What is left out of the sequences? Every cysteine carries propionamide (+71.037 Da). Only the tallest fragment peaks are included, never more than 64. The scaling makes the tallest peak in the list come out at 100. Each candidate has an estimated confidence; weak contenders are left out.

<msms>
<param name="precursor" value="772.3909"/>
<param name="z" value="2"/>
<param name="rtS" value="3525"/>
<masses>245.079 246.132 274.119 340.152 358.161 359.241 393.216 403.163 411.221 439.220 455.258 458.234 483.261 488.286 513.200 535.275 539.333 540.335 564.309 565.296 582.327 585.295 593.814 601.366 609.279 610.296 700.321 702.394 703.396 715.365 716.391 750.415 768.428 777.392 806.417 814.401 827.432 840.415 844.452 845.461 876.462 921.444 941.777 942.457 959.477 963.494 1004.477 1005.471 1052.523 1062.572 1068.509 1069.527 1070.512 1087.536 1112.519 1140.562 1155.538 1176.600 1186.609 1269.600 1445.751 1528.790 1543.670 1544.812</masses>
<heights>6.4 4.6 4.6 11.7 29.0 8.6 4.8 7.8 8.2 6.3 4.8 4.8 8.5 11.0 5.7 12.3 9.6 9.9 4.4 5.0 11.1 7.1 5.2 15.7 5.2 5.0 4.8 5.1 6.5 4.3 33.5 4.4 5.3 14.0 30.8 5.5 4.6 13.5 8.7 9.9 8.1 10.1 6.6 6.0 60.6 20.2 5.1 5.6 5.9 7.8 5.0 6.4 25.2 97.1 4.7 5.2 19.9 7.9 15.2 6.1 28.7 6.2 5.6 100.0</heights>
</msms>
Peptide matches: {"EDLVQDQDLEAIR": 0.99}
Modified residues: none | Calculated monoisotopic mass: 1542.7526 Da | Explained intensity: 45% | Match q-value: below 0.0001 | Taxon: Homo sapiens | Neutral mass: 1542.767 Da | Residues whose order the peaks leave open: E1-D2, A11-R13
Interpreted peaks:
359.241,y3
488.286,y4
601.366,y5
716.391,y6
844.452,y7
959.477,y8
1087.536,y9
1186.609,y10
593.814,y10 2+
245.079,b2
358.161,b3
585.295,b5
700.321,b6
827.432,y7-NH3
942.457,y8-NH3
1069.527,y9-H2O
1070.512,y9-NH3
535.275,y9-H2O 2+
340.152,b3-H2O
439.220,b4-H2O

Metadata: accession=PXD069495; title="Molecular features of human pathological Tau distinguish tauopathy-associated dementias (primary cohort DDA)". Material from Homo sapiens was analysed. Sample conditions: material: cerebral cortex; clinical group: Alzheimer disease; extract: sarkosyl-insoluble fraction. Peptides were generated by digestion with trypsin. MS used: timsTOF Pro.